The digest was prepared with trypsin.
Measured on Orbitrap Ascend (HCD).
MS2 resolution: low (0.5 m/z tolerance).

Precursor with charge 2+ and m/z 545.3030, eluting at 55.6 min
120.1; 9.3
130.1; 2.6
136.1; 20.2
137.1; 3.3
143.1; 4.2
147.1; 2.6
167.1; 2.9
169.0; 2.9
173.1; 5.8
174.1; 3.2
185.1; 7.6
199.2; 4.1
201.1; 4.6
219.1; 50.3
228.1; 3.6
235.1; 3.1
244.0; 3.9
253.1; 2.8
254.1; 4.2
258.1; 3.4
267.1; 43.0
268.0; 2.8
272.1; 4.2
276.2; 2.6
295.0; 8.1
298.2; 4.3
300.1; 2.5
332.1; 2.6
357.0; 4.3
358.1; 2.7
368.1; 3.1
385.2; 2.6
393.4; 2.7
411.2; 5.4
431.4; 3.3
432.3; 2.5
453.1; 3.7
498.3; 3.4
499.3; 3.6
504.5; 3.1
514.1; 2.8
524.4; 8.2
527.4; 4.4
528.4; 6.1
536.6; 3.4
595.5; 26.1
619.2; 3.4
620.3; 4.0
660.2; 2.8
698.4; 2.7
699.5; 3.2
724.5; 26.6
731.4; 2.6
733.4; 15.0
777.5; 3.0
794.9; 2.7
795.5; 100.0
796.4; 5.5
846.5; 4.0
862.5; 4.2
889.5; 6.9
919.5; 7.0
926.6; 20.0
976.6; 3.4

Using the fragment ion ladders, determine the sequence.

The 2+ precursor ion, m/z 545.3030, has neutral mass 1088.591 Da.

y ions read from the C-terminal end; the starting point is water plus a proton (19.018):
y? 185.1: +166.1 = a gap of unknown composition
y? 298.2: +113.1 = L/I
y? 411.2: +113.0 = L/I
y? 524.4: +113.2 = L/I
y? 595.5: +71.1 = A
y? 724.5: +129.0 = E
y? 795.5: +71.0 = A
y? 926.6: +131.1 = M
Gap from the last y ion to MH+: 163.0 = Y

Reading, N- to C-terminus: YMAEALLL(166.1 Da) (unresolved stretches are given as masses). Read L as L or I.

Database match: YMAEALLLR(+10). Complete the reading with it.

166.1 = R(+10) (calculated 166.109)
Its calculated mass is 1088.593 Da, and the precursor gives 1088.591.

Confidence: very strong
Annotated peaks:
| m/z | ion |
|---|---|
| 185.1 | y1 |
| 298.2 | y2 |
| 411.2 | y3 |
| 524.4 | y4 |
| 595.5 | y5 |
| 724.5 | y6 |
| 795.5 | y7 |
| 926.6 | y8 |
| 295.0 | b2 |
| 393.4 | y3-18 |
| 777.5 | y7-18 |
| 267.1 | a2 |
| 796.4 | y7 isotope |